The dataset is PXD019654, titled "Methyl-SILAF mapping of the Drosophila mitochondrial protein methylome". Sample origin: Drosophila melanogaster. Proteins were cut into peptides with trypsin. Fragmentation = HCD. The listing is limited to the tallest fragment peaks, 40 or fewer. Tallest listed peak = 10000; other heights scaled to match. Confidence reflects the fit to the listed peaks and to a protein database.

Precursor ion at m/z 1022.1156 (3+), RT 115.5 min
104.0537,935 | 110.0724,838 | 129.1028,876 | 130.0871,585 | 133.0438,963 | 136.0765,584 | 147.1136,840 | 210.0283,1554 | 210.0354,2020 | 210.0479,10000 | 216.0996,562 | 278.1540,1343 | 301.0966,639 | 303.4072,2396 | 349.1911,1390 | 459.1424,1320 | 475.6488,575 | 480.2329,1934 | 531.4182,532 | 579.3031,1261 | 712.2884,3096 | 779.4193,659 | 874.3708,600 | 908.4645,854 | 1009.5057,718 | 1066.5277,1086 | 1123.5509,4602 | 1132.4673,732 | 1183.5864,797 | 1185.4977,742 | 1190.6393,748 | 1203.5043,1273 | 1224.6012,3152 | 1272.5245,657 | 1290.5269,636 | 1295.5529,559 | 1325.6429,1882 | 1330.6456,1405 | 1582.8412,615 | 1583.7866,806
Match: MAC[+57.0215]NLFHGNSASC[+57.0215]GTMTTGGTESIVMAMK (near certain)
PTMs: carbamidomethylation on C3 and carbamidomethylation on C13; Precursor mass error: +6.5 ppm; Intensity explained: 54%; Cleavages seen: 16 of 28; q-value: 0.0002; Organism: Drosophila melanogaster; Precursor neutral mass: 3063.325 Da; Stretches of unproven order: M1-H7, G8-S10, C13-M16, S23-I24
Matched peaks: y1 (147.1136), y2 (278.1540), y3 (349.1911), y4 (480.2329), y5 (579.3031), y7 (779.4193), y8 (908.4645), y9 (1009.5057), y10 (1066.5277), y11 (1123.5509), y12 (1224.6012), y13 (1325.6429), b7 (874.3708), b10 (1132.4673), b11 (1203.5043), b12 (1290.5269), y1-18 (129.1028), y1-17 (130.0871), b4-18 (459.1424), b11-18 (1185.4977), b12-18 (1272.5245), internal TGG (216.0996), immonium M (104.0537), immonium H (110.0724), immonium C(cam) (133.0438)